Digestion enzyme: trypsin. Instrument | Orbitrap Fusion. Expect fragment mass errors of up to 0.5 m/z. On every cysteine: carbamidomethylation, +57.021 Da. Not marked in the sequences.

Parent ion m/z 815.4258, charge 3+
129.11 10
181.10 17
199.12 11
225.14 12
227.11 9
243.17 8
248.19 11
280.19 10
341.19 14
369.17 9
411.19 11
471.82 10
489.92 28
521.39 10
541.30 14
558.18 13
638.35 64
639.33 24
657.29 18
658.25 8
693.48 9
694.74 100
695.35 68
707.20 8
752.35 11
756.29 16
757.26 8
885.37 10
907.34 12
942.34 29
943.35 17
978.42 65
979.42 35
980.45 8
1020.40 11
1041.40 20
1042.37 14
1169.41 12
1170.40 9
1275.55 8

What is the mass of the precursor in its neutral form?
That works out to 2443.256 Da: (m/z − 1.00728) × 3.

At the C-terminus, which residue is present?
K (lysine).

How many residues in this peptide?
The peptide is 22 residues long.

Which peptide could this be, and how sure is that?
  SHWFVVEGVQPTVPENPPPLSK [confident]

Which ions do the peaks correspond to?
* 541.30 = y5
* 638.35 = y6
* 752.35 = y7
* 978.42 = y9
* 489.92 = y9 2+
* 1275.55 = y12
* 225.14 = b2
* 411.19 = b3
* 558.18 = b4
* 657.29 = b5
* 756.29 = b6
* 885.37 = b7
* 942.34 = b8
* 471.82 = b8 2+
* 1041.40 = b9
* 521.39 = b9 2+
* 1169.41 = b10
* 129.11 = y1-H2O
* 693.48 = y13-H2O 2+
* 639.33 = y6 M+1
* 658.25 = b5 M+1
* 757.26 = b6 M+1
* 943.35 = b8 M+1
* 979.42 = y9 M+1
* 1042.37 = b9 M+1
* 1170.40 = b10 M+1

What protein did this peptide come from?
Transcription initiation factor TFIID subunit 6 (Taf6, P49847, Drosophila melanogaster), residues 140 to 161.

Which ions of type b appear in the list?
b2, b3, b4, b5, b6, b7, b8, b9 and b10.

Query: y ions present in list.
y5, y6, y7, y9 and y12.

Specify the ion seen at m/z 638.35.
The m/z 638.35 peak is y6, meaning the last 6 residues (PPPLSK), charge 1+.